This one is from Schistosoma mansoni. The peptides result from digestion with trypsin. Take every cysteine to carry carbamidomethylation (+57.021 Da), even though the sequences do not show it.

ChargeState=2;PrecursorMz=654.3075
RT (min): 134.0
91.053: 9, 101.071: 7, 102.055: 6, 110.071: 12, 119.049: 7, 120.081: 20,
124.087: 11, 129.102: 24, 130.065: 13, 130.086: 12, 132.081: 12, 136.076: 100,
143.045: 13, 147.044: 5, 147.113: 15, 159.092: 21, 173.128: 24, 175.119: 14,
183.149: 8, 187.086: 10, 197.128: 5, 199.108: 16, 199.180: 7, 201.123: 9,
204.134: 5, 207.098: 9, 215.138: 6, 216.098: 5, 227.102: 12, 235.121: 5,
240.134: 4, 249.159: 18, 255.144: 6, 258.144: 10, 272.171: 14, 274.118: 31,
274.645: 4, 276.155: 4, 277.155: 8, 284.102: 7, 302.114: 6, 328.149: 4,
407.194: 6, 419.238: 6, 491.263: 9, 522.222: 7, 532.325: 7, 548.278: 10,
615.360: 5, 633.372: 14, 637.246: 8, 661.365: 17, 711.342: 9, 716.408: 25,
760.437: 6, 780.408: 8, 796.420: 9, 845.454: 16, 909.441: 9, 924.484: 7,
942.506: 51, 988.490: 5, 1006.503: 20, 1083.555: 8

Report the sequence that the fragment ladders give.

The precursor at m/z 654.3075, charge 2+, has a neutral mass of 1306.600 Da.

y series, read from the C-terminus, starting from water plus a proton (19.018):
y1 175.119: +156.101 = R
y2 272.171: +97.052 = P
y3 419.238: +147.067 = F
y4 532.325: +113.087 = L/I
y6 780.408: +248.083 = a gap that fits M(+15.99) + T (order open)
y7 909.441: +129.033 = E
y8 1006.503: +97.062 = P
Subtract the last y ion from the whole peptide (MH+): 301.10 = a gap that fits D + W (order open)

Sequence with mass gaps: [gap 301.10]PE[gap 248.083]LFPR. L stands for leucine or isoleucine, which have the same mass.

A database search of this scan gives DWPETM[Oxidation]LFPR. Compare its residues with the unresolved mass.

DW accounts for the 301.10 gap (calc. 301.106).
TM[Oxidation] accounts for the 248.083 gap (calc. 248.083).
The peptide's calculated mass is 1306.602 Da.

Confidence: very high
Peaks accounted for: 175.12 -> y(1)+; 272.17 -> y(2)+; 419.24 -> y(3)+; 532.33 -> y(4)+; 780.41 -> y(6)+; 909.44 -> y(7)+; 1006.50 -> y(8)+; 302.11 -> b(2)+; 255.14 -> y(2)-NH3+; 615.36 -> y(5)-CH4SO+; 716.41 -> y(6)-CH4SO+; 845.45 -> y(7)-CH4SO+; 942.51 -> y(8)-CH4SO+; 988.49 -> y(8)-H2O+; 284.10 -> b(2)-H2O+; 274.12 -> a(2)+; 328.15 -> int. PET; 102.06 -> immonium E; 120.08 -> immonium F; 159.09 -> immonium W